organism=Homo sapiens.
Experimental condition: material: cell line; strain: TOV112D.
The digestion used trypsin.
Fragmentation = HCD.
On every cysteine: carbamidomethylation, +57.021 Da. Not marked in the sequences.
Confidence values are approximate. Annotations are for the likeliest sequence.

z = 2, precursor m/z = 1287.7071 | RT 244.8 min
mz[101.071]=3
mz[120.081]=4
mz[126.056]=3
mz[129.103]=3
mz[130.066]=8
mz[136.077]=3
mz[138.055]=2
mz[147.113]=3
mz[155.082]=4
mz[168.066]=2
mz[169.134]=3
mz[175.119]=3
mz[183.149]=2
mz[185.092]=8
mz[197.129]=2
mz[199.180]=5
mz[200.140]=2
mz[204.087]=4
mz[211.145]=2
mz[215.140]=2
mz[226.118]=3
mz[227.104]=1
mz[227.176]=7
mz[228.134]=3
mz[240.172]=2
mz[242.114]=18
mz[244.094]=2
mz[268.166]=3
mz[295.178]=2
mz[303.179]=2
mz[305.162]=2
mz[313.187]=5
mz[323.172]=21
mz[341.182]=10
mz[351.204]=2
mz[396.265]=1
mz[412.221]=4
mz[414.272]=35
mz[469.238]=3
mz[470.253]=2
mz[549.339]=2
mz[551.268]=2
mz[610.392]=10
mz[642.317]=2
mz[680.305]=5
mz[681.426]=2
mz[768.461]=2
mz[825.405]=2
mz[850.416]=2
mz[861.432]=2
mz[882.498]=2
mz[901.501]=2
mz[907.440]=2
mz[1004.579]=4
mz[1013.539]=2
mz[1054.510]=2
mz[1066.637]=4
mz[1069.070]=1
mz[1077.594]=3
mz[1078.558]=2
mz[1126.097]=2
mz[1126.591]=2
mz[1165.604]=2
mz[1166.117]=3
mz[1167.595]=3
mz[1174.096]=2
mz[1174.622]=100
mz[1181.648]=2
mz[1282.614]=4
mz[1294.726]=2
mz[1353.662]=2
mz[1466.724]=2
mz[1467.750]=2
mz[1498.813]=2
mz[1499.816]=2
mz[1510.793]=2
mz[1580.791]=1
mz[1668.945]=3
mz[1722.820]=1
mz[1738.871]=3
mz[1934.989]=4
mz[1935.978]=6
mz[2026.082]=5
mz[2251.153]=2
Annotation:
immonium Q	101.071
immonium F	120.081
y1-H2O	129.103
y1	147.113
PG internal	155.082
PV-CO internal	169.134
IP-CO internal	183.149
PV internal	197.129
a2	199.180
LN-CO internal	200.140
IP internal	211.145
PQ internal	226.118
b2	227.176
LN internal	228.134
APV internal	268.166
PPQ internal	323.172
PVPG internal	351.204
y4	414.272
b5	549.339
PPQPM internal	551.268
y6	610.392
PPQPME internal	680.305
y7	681.426
y8	768.461
y9	882.498
y20 2+	1013.539
y11	1066.637
y21-NH3 2+	1069.070
y22 2+	1126.097
y22 2+ M+1	1126.591
y23-H2O 2+	1165.604
y23-NH3 2+	1166.117
y23 2+	1174.622
y12	1181.648
y13	1294.726
y15	1498.813
y15 M+1	1499.816
y17	1668.945
y20	2026.082
y22	2251.153
Best match: IIPPQPMEGLGFLDALNSAPVPGIK (near certain, 99%)
Mods: none
Molecular formula: C119H192N28O33S
Monoisotopic mass: 2573.3927 Da
Mass error: +2.7 ppm
Intensity explained: 66%
Backbone bonds with an ion: 14 of 24
Organism: Homo sapiens
Residues whose order the peaks leave open: P4-Q5, P6-E8, G9-L10, G11-F12, A15-L16, P20-V21, P22-I24